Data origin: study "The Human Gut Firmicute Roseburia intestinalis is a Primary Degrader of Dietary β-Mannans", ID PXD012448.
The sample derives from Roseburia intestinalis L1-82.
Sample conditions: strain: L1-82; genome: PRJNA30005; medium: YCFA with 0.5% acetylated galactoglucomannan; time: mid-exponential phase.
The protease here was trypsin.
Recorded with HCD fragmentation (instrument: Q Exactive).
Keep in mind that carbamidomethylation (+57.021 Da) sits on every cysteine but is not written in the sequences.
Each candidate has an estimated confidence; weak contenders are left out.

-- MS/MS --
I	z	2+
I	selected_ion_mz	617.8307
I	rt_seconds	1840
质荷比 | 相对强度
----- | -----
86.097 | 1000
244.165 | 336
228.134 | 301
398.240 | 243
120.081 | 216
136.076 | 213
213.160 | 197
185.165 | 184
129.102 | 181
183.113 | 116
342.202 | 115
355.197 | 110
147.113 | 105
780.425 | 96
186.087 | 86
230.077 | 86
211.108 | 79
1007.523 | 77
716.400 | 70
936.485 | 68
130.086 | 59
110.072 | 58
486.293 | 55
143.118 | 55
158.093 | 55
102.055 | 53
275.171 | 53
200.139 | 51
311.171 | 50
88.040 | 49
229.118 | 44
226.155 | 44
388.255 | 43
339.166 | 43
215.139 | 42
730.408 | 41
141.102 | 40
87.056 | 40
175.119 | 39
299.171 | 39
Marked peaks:
- 147.113: y1 +K
- 244.165: y2 +P
- 486.293: y4 +LE
- 716.400: y6 +MV
- 936.485: y8 +GY
- 1007.523: y9 +A
- 228.134: b2 +IN
- 299.171: b3 +A
- 129.102: y1-18
- 130.086: y1-17
- 226.155: y2-18
- 355.197: y3-18
- 211.108: b2-17
- 339.166: b4-17
- 200.139: a2
- 158.093: int. NA-28
- 185.165: int. VL-28
- 186.087: int. NA
- 213.160: int. VL
- 342.202: int. VLE
- 86.097: L/I immonium
- 87.056: N immonium
- 102.055: E immonium
- 136.076: Y immonium
First choice: INAGYMVLEPK
ID confidence: 99%
Not ruled out: none in contention
Mods: none; Theoretical neutral mass: 1233.6427 Da; Precursor error: +3.3 ppm; Intensity explained: 74%; Backbone bonds with an ion: 6 of 10; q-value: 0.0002; Protein match: Glucose-1-phosphate cytidylyltransferase (rfbF, C7G9D9); Position in protein: 186-196; Protein's organism: Roseburia intestinalis; Measured neutral mass: 1233.647 Da; Residues whose order the peaks leave open: I1-N2, G4-Y5, M6-V7, L8-E9